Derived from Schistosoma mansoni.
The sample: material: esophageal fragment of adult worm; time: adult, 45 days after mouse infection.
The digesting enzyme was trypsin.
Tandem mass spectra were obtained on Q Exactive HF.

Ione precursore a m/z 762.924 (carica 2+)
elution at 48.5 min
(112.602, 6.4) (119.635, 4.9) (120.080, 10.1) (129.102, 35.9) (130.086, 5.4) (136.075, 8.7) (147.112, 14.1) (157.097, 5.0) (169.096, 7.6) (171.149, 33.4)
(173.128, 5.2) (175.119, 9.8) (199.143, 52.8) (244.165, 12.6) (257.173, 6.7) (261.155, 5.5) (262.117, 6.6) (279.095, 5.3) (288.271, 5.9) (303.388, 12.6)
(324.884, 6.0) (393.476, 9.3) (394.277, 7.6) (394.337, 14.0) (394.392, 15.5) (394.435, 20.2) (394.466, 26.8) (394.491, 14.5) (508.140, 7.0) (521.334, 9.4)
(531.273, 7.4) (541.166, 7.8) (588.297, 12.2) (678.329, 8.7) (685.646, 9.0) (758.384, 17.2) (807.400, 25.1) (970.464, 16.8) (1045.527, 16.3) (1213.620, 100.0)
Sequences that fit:
- VVIPASSLHVDYPK 90%
Modifications: none; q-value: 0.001; Organism: Schistosoma mansoni; Neutral mass: 1523.833 Da
Fragment assignments: y1 147.112; y2 244.165; y6 758.384; y9 1045.527; y11 1213.620; b2 199.143; y1-H2O 129.102; y1-NH3 130.086; a2 171.149; int(PA) 169.096; int(DY) 279.095; immonium Y 136.075